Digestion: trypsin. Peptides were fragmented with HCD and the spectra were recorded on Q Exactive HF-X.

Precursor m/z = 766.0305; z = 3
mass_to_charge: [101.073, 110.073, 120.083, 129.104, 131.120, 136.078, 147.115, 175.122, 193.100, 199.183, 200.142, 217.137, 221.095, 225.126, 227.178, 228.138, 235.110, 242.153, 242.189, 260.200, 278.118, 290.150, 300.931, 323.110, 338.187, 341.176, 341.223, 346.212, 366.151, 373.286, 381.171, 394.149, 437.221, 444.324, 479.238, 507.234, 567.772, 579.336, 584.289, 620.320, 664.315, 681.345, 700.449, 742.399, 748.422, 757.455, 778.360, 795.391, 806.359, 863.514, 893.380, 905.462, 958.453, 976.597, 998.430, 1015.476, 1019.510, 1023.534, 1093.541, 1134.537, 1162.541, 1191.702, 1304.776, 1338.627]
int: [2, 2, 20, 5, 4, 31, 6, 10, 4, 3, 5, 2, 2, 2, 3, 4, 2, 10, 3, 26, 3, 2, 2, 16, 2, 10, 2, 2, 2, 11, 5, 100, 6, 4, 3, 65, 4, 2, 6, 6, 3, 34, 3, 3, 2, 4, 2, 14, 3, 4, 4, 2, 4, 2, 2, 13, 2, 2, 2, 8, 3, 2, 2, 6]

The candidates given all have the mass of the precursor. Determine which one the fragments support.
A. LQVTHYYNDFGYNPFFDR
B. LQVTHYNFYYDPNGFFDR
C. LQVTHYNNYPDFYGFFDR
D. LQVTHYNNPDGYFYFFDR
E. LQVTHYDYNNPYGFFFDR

Candidate A: LQVTHYYNDFGYNPFFDR.

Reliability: 0.99
Labelled peaks: 175.122 y1; 290.150 y2; 437.221 y3; 584.289 y4; 681.345 y5; 341.176 y5^2; 795.391 y6; 958.453 y7; 1015.476 y8; 1162.541 y9; 242.153 b2; 341.223 b3; 579.336 b5; 742.399 b6; 905.462 b7; 1019.510 b8; 1134.537 b9; 567.772 b9^2; 1338.627 b11; 664.315 y5-17; 778.360 y6-17; 225.126 b2-17; 338.187 internal-VTH; 507.234 internal-PFFD; 101.073 immonium Q; 110.073 immonium H; 120.083 immonium F; 136.078 immonium Y
Likely interfering peptide: QVLSQIYGLAIAQK, 2+, precursor 766.46. Ions: 147.115 y1; 228.138 b2; 346.212 y3; 700.449 y7; 863.514 y8; 976.597 y9; 1304.776 y12